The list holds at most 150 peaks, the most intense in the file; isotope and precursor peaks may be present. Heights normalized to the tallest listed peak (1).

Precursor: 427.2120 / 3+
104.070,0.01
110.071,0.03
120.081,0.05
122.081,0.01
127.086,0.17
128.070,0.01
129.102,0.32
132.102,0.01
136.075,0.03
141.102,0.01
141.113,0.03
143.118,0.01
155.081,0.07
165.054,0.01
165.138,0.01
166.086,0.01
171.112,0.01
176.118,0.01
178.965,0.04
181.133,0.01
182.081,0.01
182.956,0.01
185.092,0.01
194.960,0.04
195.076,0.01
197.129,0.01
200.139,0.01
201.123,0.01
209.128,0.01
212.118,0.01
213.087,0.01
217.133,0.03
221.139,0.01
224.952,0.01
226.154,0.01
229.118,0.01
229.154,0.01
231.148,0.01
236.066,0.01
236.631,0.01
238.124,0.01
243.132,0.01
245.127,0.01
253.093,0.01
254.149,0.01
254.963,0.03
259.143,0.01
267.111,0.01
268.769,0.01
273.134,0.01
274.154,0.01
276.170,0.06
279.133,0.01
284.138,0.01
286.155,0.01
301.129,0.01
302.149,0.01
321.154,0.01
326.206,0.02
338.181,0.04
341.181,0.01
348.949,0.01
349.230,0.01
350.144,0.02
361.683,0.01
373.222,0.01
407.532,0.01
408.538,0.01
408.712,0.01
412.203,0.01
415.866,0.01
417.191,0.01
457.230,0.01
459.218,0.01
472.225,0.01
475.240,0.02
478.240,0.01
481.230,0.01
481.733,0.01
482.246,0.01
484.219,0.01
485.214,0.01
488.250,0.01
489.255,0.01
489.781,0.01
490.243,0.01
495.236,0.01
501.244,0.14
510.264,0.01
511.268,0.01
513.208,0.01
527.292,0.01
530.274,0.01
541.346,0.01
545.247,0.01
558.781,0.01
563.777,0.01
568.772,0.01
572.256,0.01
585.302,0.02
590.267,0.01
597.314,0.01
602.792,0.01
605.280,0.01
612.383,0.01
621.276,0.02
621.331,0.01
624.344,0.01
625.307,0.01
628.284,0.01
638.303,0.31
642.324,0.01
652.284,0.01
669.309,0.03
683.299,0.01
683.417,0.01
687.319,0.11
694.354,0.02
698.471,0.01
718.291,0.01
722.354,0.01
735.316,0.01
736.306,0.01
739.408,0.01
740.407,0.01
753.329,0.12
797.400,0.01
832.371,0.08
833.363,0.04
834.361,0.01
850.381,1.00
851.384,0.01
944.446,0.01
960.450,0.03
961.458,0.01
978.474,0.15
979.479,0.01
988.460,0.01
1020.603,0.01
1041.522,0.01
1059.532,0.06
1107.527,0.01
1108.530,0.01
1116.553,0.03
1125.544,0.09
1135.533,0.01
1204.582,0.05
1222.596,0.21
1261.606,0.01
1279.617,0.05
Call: GPFKPDHYRY [99%]
Calculated mass: 1278.6146 Da | Precursor mass error: -0.3 ppm | Cleavages seen: 9 of 9 | From protein: Adenosylhomocysteinase (AHCY, P23526) | Position in protein: 423-432 | Residues whose order the peaks leave open: none
Explained peaks: 850.381: y6 | 638.303: y4 | 1222.596: y9 | 127.086: a2 | 978.474: y7 | 501.244: y3 | 753.329: y5 | 1125.544: y8 | 832.371: y6-H2O | 155.081: b2 | 276.170: int. FK | 120.081: imm. F | 1204.582: y9-H2O | 1279.617: parent | 338.181: y2 | 833.363: y6-NH3 | 669.309: int. PDHYR | 136.075: imm. Y | 217.133: int. PF-CO | 110.071: imm. H | 585.302: int. PFKPD | 621.276: y4-NH3 | 350.144: int. PDH | 1107.527: y8-H2O | 245.127: int. PF | 373.222: int. PFK | 851.384: y6 iso1 | 736.306: y5-NH3 | 321.154: y2-NH3 | 213.087: int. PD | 484.219: y3-NH3 | 642.324: b6 | 301.129: int. HY | 481.230: y7-NH3++ | 488.250: int. FKPD | 341.181: int. KPD | 182.081: y1 | 1108.530: y8-H2O iso1 | 457.230: int. HYR | 302.149: b3 | 226.154: int. KP | 274.154: a3 | 527.292: b5 | 185.092: int. PD-CO | 510.264: b5-NH3 | 478.240: int. KPDH | 273.134: int. HY-CO | 572.256: int. DHYR | 513.208: int. PDHY | 284.138: b3-H2O | 735.316: y5-H2O | 602.792: y9-H2O++ | 979.479: y7 iso1 | 253.093: int. DH | 511.268: b5-NH3 iso1 | 489.255: int. FKPD iso1 | 834.361: y6-NH3 iso1

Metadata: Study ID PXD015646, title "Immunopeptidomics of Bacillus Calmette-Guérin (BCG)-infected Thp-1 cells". Experimental condition: organism: Homo sapiens infected with Mycobacterium bovis BCG; strain: THP-1; material: macrophage-like cells (PMA-differentiated); treatment: infection with BCG-GFP; extract: HLA class I-bound peptides (W6/32 immunoprecipitation); fraction: pooled odd HPLC fractions. The peptides were analyzed without enzymatic digestion. What were the spectra measured on? Orbitrap Fusion Lumos.